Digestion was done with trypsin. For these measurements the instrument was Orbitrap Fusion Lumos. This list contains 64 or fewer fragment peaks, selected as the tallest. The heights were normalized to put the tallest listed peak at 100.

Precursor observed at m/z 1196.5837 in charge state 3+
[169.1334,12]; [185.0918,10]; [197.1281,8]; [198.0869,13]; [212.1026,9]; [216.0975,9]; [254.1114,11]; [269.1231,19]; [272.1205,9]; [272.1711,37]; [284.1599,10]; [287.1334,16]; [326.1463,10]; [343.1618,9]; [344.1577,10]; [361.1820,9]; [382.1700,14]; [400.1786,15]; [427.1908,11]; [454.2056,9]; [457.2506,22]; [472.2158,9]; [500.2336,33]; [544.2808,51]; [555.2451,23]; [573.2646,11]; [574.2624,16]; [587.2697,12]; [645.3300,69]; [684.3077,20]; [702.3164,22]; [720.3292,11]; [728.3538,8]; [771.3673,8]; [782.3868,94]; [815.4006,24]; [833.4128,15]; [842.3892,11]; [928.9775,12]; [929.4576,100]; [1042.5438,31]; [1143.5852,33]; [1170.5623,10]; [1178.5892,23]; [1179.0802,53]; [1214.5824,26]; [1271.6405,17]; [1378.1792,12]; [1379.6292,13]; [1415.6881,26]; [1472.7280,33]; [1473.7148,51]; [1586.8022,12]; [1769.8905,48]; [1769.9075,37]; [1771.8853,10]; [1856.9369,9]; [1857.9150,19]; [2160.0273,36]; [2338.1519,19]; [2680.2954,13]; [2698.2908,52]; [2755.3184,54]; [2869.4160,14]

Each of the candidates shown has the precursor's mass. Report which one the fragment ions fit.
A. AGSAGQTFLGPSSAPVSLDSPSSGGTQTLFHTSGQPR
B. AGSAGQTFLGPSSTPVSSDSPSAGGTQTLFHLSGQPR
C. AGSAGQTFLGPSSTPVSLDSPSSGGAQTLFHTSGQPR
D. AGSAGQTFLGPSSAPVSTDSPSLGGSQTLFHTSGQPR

Candidate D. Matched b and y ions stand at 21 for A, 13 for B, 19 for C and 26 for D.

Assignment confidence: 99%
Fragment matches: 169.1334 internal-PV-CO, 185.0918 internal-PS, 197.1281 internal-PV, 198.0869 b3-H2O, 216.0975 b3, 269.1231 b4-H2O, 272.1711 y2, 284.1599 internal-PVS, 287.1334 b4, 326.1463 b5-H2O, 343.1618 internal-PSSA, 344.1577 b5, 454.2056 b6-H2O, 457.2506 y4, 472.2158 b6, 500.2336 internal-PVSTD, 544.2808 y5, 555.2451 b7-H2O, 573.2646 b7, 587.2697 internal-PVSTDS, 645.3300 y6, 702.3164 b8-H2O, 720.3292 b8, 728.3538 y14-NH3 2+, 782.3868 y7, 815.4006 b9-H2O, 833.4128 b9, 928.9775 y18 2+, 929.4576 y8, 1042.5438 y9, 1143.5852 y10, 1178.5892 y23 2+, 1214.5824 b14-H2O, 1271.6405 y11, 1378.1792 y28 2+, 1415.6881 y13, 1472.7280 y14, 1769.8905 y17, 1856.9369 y18, 2160.0273 y21, 2338.1519 y23-H2O, 2680.2954 y27-H2O, 2698.2908 y27, 2755.3184 y28